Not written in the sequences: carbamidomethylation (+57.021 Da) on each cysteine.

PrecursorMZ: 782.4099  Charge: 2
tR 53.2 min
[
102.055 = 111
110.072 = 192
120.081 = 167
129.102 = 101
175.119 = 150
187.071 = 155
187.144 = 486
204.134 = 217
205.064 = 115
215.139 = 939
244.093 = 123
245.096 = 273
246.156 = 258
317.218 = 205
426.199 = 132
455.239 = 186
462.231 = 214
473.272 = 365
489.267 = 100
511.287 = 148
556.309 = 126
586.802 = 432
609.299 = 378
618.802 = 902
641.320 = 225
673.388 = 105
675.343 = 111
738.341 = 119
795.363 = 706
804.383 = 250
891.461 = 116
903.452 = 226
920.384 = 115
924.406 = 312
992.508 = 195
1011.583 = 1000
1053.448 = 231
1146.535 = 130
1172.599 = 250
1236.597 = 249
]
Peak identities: 129.102 y1-H2O; 187.144 a2; 204.134 y2; 215.139 b2; 317.218 y3; 489.267 y5; 586.802 y12-CH4SO^2; 618.802 y12^2; 675.343 y13^2; 891.461 y9; 992.508 y10; 1172.599 y12-CH4SO; 1236.597 y12
Peptide: TLLPM(+15.99)TGVM(+15.99)VGDIGK
Confidence: confident
Chemical formula: C67H118N16O22S2
Theoretical neutral mass: 1562.8048 Da
Precursor mass error: +0.3 ppm
Share of listed intensity explained: 40%
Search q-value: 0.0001
Protein match: Peroxisomal acyl-coenzyme A oxidase 3 (Acox3, Q9EPL9)
Protein positions: 235-249
Protein's organism: Mus musculus
Stretches of unproven order: T1-L2, P4-M5, G7-V10, G11-D12, G14-K15
Looks chimeric with: AFVHWYVGEGM(+15.99)EEGEFSEAR, 3+, precursor 782.68. Ions: 175.119 y1; 246.156 y2; 455.239 b4; 462.231 y4; 609.299 y5; 641.320 b5; 738.341 y6; 795.363 y7; 804.383 b6; 903.452 b7; 924.406 y8; 1053.448 y9; 1146.535 b10

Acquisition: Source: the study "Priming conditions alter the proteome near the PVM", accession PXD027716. The sample originates from Mus musculus. The study maps proteins near the Toxoplasma gondii parasitophorous vacuole membrane in infected mouse bone marrow-derived dendritic cells primed in different ways (unprimed, Pam3CSK4, IFN gamma, IFN gamma plus Pam3CSK4). Vacuole membrane regions or GBP2-positive vacuole regions were photo-biotinylated by AutoSTOMP, enriched and identified by label-free proteomics. Only one run is deposited here. Sample details: strain: T. gondii ME49 expressing GFP and luciferase; material: bone marrow-derived dendritic cells; treatment: Toxoplasma gondii infection; time: 2 h post-infection. Enzyme used for proteolysis: trypsin. MS/MS on Q Exactive HF, fragmentation by HCD.